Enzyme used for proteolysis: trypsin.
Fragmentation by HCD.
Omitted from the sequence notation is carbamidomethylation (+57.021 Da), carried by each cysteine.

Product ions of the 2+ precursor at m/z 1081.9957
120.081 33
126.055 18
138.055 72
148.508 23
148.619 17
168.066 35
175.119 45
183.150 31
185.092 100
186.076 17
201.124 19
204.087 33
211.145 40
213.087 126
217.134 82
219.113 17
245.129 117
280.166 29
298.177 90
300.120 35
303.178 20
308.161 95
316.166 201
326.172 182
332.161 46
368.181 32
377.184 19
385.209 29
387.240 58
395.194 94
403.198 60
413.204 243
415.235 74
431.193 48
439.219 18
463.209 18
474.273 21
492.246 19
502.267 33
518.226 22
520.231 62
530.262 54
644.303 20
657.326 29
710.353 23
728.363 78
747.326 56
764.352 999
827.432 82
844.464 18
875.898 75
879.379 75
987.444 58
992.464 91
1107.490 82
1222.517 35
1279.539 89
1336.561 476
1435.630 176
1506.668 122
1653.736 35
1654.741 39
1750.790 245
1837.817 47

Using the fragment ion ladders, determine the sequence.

Since the precursor at m/z 1081.9957 has charge 2+, its neutral mass is 2161.977 Da.

For the y series, read from the C-terminus and start from water plus a proton (19.018):
y1 175.119: +156.101 = R
y2 303.178: +128.059 = Q
y3 463.209: +160.031 = C(+57.02)
y4 520.231: +57.022 = G
y6 764.352: +244.121 = a gap, perhaps F + P, or L/I + M
y7 879.379: +115.027 = D
y8 992.464: +113.085 = L/I
y9 1107.490: +115.026 = D
y10 1222.517: +115.027 = D
y11 1279.539: +57.022 = G
y12 1336.561: +57.022 = G
y13 1435.630: +99.069 = V
y14 1506.668: +71.038 = A
y15 1653.736: +147.068 = F
y16 1750.790: +97.054 = P
y17 1837.817: +87.027 = S
What remains between the final y ion and the whole peptide (MH+)? 325.17 = a stretch of undetermined residues

The b-ion series, read from the N-terminus, with a start of 1.007 (one proton):
b2 213.087: +212.080 = a gap, perhaps D + P
b3 326.172: +113.085 = L/I
b4 413.204: +87.032 = S
b6 657.326: +244.122 = a gap, perhaps F + P, or L/I + M
b7 728.363: +71.037 = A
b8 827.432: +99.069 = V

What the steps support is <gap 212.080>LSPFAVGGDDLD<gap 244.121>GCQR; they leave the rest open. Leu and Ile weigh the same, so both are written L.

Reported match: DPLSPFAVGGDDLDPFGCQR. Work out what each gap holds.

The gap of 212.080 is DP, calculated 212.080.
The gap of 244.121 is PF, calculated 244.121.
Its calculated mass is 2161.974 Da, and the precursor gives 2161.977.

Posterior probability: 99%
Interpreted peaks:
120.081 F immonium
175.119 y1
183.150 int(PL-CO)
185.092 a2
201.124 int(LS)
211.145 int(PL)
213.087 b2
217.134 int(PF-CO)
219.113 int(FA)
245.129 int(PF)
298.177 a3
303.178 y2
308.161 b3-H2O
316.166 int(PFA)
326.172 b3
332.161 int(SPF)
385.209 a4
395.194 b4-H2O
403.198 int(SPFA)
413.204 b4
415.235 int(PFAV)
463.209 y3
492.246 b5-H2O
520.231 y4
657.326 b6
710.353 b7-H2O
728.363 b7
747.326 y6-NH3
764.352 y6
827.432 b8
875.898 y16++
879.379 y7
992.464 y8
1107.490 y9
1222.517 y10
1279.539 y11
1336.561 y12
1435.630 y13
1506.668 y14
1653.736 y15
1654.741 y15 iso1
1750.790 y16
1837.817 y17